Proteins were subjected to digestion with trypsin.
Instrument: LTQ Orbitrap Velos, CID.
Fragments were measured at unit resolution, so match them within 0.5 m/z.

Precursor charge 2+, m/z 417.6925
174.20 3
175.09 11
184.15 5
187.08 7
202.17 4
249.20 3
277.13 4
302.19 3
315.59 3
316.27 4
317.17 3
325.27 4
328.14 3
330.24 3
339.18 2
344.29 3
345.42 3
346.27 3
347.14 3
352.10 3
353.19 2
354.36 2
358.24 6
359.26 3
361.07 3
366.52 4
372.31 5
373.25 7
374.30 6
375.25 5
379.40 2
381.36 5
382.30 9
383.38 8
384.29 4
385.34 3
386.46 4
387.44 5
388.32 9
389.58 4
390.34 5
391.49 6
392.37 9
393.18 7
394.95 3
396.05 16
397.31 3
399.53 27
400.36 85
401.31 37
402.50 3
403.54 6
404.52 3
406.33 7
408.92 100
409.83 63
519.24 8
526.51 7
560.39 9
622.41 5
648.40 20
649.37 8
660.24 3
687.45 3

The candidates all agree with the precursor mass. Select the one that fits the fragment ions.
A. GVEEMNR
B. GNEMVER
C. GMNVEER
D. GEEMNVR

GEEMNVR, option D. Matched ions (b and y): 4 for A, 4 for B, 4 for C and 8 for D.

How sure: 90%
Annotated peaks: {"175.09": "y1+", "388.32": "y3+", "519.24": "y4+", "648.40": "y5+", "187.08": "b2+", "660.24": "b6+", "408.92": "precursor-H2O++", "649.37": "y5+ 13C"}